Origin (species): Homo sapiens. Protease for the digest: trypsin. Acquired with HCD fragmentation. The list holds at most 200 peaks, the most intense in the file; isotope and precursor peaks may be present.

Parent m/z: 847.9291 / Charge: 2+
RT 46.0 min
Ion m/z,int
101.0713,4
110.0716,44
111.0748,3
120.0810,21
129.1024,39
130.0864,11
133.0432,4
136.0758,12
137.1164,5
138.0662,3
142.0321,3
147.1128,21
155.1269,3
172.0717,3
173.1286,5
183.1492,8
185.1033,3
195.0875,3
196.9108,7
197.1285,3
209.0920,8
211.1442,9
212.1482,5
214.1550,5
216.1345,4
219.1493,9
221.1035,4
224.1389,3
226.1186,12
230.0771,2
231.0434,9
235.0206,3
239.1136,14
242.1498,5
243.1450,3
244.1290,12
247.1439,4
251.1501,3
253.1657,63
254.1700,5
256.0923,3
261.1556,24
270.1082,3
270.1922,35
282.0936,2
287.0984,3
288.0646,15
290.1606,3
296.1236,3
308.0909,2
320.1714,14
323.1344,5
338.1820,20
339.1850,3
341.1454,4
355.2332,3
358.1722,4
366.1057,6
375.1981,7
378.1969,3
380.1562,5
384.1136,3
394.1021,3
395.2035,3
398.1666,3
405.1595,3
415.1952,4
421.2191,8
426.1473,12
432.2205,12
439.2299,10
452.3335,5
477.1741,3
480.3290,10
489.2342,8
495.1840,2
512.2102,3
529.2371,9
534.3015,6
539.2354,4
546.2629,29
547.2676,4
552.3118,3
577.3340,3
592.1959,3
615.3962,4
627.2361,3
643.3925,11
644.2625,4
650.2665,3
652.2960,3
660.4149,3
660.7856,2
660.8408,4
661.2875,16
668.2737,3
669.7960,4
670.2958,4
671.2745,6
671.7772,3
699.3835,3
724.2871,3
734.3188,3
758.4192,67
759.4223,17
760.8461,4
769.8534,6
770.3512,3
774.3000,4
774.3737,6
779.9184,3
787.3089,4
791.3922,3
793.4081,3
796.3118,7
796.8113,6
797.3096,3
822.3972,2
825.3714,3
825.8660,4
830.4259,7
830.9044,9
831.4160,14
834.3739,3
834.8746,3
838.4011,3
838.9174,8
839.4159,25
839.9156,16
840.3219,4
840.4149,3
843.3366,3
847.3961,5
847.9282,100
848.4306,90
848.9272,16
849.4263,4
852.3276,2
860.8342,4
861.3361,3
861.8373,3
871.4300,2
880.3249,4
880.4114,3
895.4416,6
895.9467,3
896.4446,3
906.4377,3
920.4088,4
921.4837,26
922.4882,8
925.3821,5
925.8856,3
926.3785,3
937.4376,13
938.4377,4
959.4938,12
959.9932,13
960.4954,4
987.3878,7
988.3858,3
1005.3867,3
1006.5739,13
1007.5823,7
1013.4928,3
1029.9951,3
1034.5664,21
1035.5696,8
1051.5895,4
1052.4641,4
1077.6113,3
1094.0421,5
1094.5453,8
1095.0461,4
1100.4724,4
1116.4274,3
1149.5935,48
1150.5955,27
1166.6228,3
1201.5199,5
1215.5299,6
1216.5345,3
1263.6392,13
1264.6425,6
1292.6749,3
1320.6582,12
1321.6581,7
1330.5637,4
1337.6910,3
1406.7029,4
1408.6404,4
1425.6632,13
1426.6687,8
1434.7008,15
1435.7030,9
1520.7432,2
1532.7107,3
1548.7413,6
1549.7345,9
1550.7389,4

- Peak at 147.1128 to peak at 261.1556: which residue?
  The gap is 114.0428, which matches asparagine (N), residue mass 114.0429.

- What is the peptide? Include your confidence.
  * LRPIYDYLDNGNNK (confident, 99%)

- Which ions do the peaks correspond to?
  y1-H2O 129.1024, y1-NH3 130.0864, imm. Y 136.0758, y1 147.1128, int. NG 172.0717, int. PI-CO 183.1492, int. PI 211.1442, int. DN 230.0771, y2-H2O 243.1450, y2-NH3 244.1290, b2-NH3 253.1657, b2-NH3 M+1 254.1700, y2 261.1556, b2 270.1922, int. DNG 287.0984, y3-NH3 358.1722, y3 375.1981, y4-NH3 415.1952, y4 432.2205, a4 452.3335, b4 480.3290, int. PIYD 489.2342, y5-NH3 529.2371, y5 546.2629, y5 M+1 547.2676, a5 615.3962, b5 643.3925, y6-NH3 644.2625, int. PIYDY 652.2960, y6 661.2875, b6 758.4192, b6 M+1 759.4223, y7 774.3737, y13++ 791.3922, precursor-H2O++ 838.9174, precursor-NH3++ 839.4159, precursor-NH3++ M+1 839.9156, precursor-NH3++ M+2 840.4149, precursor++ 847.9282, precursor++ M+1 848.4306, precursor++ M+2 848.9272, precursor++ M+3 849.4263, y8-NH3 920.4088, b7 921.4837, b7 M+1 922.4882, y8 937.4376, y8 M+1 938.4377, a8 1006.5739, a8 M+1 1007.5823, b8 1034.5664, b8 M+1 1035.5696, y9 1052.4641, b9 1149.5935, b9 M+1 1150.5955, y10 1215.5299, y10 M+1 1216.5345, b10 1263.6392, b10 M+1 1264.6425, b11 1320.6582, b11 M+1 1321.6581, a12 1406.7029, y12-NH3 1408.6404, y12 1425.6632, y12 M+1 1426.6687, b12 1434.7008, b12 M+1 1435.7030, a13 1520.7432, b13 1548.7413, b13 M+1 1549.7345, b13 M+2 1550.7389